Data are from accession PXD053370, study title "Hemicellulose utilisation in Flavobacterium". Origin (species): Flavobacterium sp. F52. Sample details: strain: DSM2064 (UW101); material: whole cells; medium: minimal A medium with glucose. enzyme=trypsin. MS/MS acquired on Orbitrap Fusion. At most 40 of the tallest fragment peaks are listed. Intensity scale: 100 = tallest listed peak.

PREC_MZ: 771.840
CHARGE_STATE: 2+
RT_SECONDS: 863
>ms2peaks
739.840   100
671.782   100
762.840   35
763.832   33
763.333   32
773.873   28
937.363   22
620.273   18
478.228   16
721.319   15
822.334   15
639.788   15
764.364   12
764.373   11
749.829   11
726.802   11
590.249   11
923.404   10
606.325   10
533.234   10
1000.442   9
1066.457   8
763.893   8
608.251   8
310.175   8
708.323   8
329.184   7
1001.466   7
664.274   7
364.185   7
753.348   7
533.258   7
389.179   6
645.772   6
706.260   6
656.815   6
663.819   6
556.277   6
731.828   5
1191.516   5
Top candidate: TVYNKDSDYM(ox)YK (prob. 99%)
Calculated mass: 1541.6708 Da; Matched intensity: 72%; Cleavages seen: 8 of 11; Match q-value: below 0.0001; Order taken from the database: S7-D8, Y9-M10, Y11-K12
Assignments: 310.175 is y2; 364.185 is b3; 478.228 is b4; 533.234 is y8^2; 556.277 is y4-CH4SO; 590.249 is y9^2; 606.325 is b5; 608.251 is b10-H2O^2; 620.273 is y4; 639.788 is y10-CH4SO^2; 671.782 is y10^2; 721.319 is y11^2; 739.840 is precursor-CH4SO^2; 762.840 is precursor-H2O^2; 763.333 is precursor-NH3^2; 763.832 is precursor-NH3^2 M+1; 822.334 is y6; 923.404 is b8; 937.363 is y7